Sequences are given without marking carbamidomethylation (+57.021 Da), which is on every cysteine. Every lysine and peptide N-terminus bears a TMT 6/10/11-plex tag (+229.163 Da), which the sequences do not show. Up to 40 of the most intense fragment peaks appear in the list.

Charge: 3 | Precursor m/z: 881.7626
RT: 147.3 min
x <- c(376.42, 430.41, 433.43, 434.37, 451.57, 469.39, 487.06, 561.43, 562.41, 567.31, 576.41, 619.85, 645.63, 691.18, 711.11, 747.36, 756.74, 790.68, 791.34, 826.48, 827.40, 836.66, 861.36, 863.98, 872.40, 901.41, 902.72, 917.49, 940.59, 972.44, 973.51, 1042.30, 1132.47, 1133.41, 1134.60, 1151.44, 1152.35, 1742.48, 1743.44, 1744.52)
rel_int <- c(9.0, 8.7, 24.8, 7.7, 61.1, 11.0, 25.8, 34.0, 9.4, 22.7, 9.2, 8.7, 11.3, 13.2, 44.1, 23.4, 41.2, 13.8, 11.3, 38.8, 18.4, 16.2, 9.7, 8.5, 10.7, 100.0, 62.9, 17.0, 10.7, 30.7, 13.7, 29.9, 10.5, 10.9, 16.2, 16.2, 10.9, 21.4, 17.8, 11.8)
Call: EAPNFESFSCLCAPGWQGK
Probability correct: 0.99
Close rivals: -
Calculated mass: 2642.2663 Da
Precursor error: -0.1 ppm
Backbone bonds with an ion: 11 of 18
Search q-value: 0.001
From protein: Neurogenic locus notch homolog protein 2 (Notch2, O35516)
Protein positions: 850-868
Organism: Mus musculus
Observed mass: 2642.266 Da
Residues whose order the peaks leave open: E1-A2, P3-E6, S7-F8, C10-L11, P14-G15
Annotation:
376.42	y1
430.41	b2
433.43	y2
434.37	y2 iso1
451.57	y6++
487.06	y7++
561.43	y3
562.41	y3 iso1
576.41	b8++
619.85	b9++
747.36	y4
756.74	b11++
836.66	b12++
863.98	y13++
901.41	y6
917.49	b6
972.44	y7
973.51	y7 iso1
1042.30	b16++
1132.47	y8
1133.41	b8-H2O
1151.44	b8
1152.35	b8 iso1
1742.48	b13
1743.44	b13 iso1

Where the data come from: The sample derives from Mus musculus. Sample details: strain: C2C12; material: myoblast cells; treatment: APEX-galectin-1 proximity labeling; extract: streptavidin enrichment of biotinylated proteins. The digestion used trypsin. Acquisition: CID on Orbitrap Fusion. Fragment tolerance: 0.5 m/z.